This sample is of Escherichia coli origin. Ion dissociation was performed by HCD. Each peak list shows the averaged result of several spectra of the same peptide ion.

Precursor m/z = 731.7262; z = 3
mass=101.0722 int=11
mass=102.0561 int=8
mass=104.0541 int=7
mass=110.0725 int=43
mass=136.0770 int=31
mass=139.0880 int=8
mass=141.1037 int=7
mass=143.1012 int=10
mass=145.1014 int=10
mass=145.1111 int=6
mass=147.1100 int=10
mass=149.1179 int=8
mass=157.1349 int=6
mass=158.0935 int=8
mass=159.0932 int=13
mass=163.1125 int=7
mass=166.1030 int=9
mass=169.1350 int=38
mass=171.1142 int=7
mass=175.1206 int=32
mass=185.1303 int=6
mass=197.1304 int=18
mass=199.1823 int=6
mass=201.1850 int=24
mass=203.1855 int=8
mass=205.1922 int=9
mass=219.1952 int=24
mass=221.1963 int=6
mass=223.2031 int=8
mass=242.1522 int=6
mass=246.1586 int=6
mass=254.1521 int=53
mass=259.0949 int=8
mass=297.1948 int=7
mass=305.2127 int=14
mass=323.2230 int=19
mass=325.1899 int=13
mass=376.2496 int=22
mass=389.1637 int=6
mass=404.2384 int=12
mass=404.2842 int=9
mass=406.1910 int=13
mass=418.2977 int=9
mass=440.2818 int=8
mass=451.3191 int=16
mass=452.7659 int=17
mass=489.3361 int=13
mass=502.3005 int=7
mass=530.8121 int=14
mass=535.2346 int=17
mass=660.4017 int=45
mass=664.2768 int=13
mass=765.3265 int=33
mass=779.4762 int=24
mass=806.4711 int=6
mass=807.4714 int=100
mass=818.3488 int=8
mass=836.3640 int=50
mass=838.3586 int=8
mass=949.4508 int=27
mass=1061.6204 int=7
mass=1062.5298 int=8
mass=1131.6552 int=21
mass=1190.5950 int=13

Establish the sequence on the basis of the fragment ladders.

The precursor's neutral mass is 2192.157 Da, given m/z 731.7262 and charge 3+.

Beginning at water plus a proton (19.018), read the y ions from the C-terminus:
y1 175.1206: +156.1028 = R
y2 246.1586: +71.0380 = A
y? 406.1910: +160.0324 = a gap (could be C + G, in either order)
y? 535.2346: +129.0436 = E
y? 664.2768: +129.0422 = E
y? 765.3265: +101.0497 = T
y? 836.3640: +71.0375 = A
y? 949.4508: +113.0868 = L/I
y? 1062.5298: +113.0790 = L/I
y? 1190.5950: +128.0652 = a gap (could be Q, or A + G, in either order)
MH+ - last y ion: 1002.57 = an open gap

b-ion series, N-terminus onward, starting at 1.007 (a proton):
b1 376.2496: +375.2423 = A with the terminal +304.21
b2 489.3361: +113.0865 = L/I
b? 660.4017: +171.0656 = a gap (could be G + N, in either order)
b? 807.4714: +147.0697 = F
b? 1131.6552: +324.1838 = an open gap

From b 807.4714, y 1190.5950 and the neutral mass: 196.10 = a gap (could be P + V, in either order)

Together the steps give [iTRAQ8plex]-AL<171.0656>F<196.10><128.0652>LLATEE<160.0324>AR, with each open stretch written as its mass. L is written for L/I.

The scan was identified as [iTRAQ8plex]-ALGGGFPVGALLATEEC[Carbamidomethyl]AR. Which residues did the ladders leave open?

171.0656: GGG, 171.064 by calculation
196.10: PV, 196.121 by calculation
128.0652: GA, 128.059 by calculation
160.0324: C[Carbamidomethyl], 160.031 by calculation
Whole peptide: calculated 2192.157 Da, measured 2192.157.

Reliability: high
Fragment ions:
  175.1206 y1
  246.1586 y2
  406.1910 y3
  535.2346 y4
  664.2768 y5
  765.3265 y6
  836.3640 y7
  949.4508 y8
  1062.5298 y9
  1190.5950 y11
  376.2496 b1
  489.3361 b2
  660.4017 b5
  807.4714 b6
  1131.6552 b10
  158.0935 y1-NH3
  389.1637 y3-NH3
  818.3488 y7-H2O
  779.4762 a6
  157.1349 internal AL-CO
  169.1350 internal PV-CO
  171.1142 internal LG
  185.1303 internal AL
  197.1304 internal PV
  242.1522 internal GAL
  254.1521 internal PVG
  259.0949 internal EE
  325.1899 internal PVGA
  102.0561 imm E
  305.2127 intact tag